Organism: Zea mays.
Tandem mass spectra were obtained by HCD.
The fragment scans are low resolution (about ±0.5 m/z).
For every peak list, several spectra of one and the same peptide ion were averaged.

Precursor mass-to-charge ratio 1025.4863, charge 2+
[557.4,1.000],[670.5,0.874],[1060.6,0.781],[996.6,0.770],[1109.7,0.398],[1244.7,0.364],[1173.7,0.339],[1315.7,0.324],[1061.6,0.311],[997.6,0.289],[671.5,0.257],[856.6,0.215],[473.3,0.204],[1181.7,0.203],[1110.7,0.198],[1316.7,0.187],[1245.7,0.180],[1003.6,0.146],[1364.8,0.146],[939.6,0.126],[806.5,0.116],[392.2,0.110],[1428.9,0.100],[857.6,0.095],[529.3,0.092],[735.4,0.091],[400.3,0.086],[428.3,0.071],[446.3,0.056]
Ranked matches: {"ETMEMLAALGM(+15.99)ADLPGVER": "almost certain"}
Modified residues: oxidation on M11; Formula: C85H144N22O30S3; Theoretical neutral mass: 2048.9581 Da; Intensity explained: 69%; Backbone bonds with an ion: 9 of 18; Residues the ladder does not order: E1-M5, A12-D13, P15-R19
Interpreted peaks:
557.4 → y_5
670.5 → y_6
856.6 → y_8
1003.6 → y_9
1060.6 → y_10
1173.7 → y_11
1244.7 → y_12
1315.7 → y_13
1428.9 → y_14
735.4 → b_6
806.5 → b_7
473.3 → b_4-H2O
671.5 → y_6 iso1
857.6 → y_8 iso1
1061.6 → y_10 iso1
1245.7 → y_12 iso1
1316.7 → y_13 iso1